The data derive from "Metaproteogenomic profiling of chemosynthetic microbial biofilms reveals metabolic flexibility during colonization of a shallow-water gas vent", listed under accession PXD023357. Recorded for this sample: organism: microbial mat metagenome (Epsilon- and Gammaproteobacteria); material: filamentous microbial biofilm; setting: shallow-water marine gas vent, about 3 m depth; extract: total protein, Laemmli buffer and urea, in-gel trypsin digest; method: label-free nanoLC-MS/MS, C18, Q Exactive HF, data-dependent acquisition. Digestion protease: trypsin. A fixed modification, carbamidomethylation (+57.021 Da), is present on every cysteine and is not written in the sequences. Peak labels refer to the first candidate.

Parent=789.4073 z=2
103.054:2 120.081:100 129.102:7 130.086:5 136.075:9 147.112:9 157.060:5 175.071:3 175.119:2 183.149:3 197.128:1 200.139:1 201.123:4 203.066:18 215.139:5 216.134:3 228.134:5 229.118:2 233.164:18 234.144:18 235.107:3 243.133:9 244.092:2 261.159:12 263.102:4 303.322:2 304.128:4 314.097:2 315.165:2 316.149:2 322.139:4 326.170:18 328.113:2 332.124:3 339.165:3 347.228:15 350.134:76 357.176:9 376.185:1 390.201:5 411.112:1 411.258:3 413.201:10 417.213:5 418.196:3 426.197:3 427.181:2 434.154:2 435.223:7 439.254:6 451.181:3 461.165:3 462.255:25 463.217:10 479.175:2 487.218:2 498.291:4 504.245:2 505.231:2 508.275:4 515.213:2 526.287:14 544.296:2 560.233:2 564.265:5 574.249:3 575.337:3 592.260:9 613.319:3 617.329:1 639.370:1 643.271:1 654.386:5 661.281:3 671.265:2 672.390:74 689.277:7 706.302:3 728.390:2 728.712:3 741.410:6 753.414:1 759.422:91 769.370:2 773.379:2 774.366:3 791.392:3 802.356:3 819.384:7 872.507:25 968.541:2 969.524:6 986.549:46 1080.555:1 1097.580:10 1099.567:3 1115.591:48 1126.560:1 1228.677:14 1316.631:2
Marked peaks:
  120.081 Imm-F
  129.102 y_1-H2O
  130.086 y_1-NH3
  147.112 y_1
  175.071 a_2
  200.139 internal NL-CO
  201.123 internal LS
  203.066 b_2
  215.139 internal LE-CO
  216.134 y_2-H2O
  228.134 internal NL
  229.118 internal ID
  233.164 internal FL-CO
  234.144 y_2
  235.107 internal DF-CO
  243.133 internal LE
  244.092 internal EN
  261.159 internal FL
  263.102 internal DF
  315.165 internal NLS
  316.149 internal DLS
  322.139 a_3
  326.170 internal PID
  332.124 b_3-H2O
  339.165 internal LEN-H2O
  347.228 y_3
  350.134 b_3
  357.176 internal LEN
  376.185 internal DFL
  390.201 internal FLE
  411.258 internal LSPI
  413.201 internal SPID
  435.223 a_4
  439.254 internal PIDL
  462.255 y_4
  463.217 b_4
  504.245 internal FLEN
  505.231 internal DFLE
  526.287 internal PIDLS
  564.265 a_5
  574.249 b_5-H2O
  575.337 y_5
  592.260 b_5
  654.386 y_6-H2O
  672.390 y_6
  689.277 b_6-NH3
  706.302 b_6
  741.410 y_7-H2O
  759.422 y_7
  791.392 a_7
  802.356 b_7-NH3
  819.384 b_7
  872.507 y_8
  968.541 y_9-H2O
  969.524 y_9-NH3
  986.549 y_9
  1097.580 y_10-H2O
  1115.591 y_10
  1228.677 y_11
Potential peptides: {"SDFLENLSPIDLSK": 0.99}
PTMs: none | Elemental formula: C70H112N16O25 | Monoisotopic mass: 1576.7985 Da | Matched intensity: 89% | Precursor neutral mass: 1576.800 Da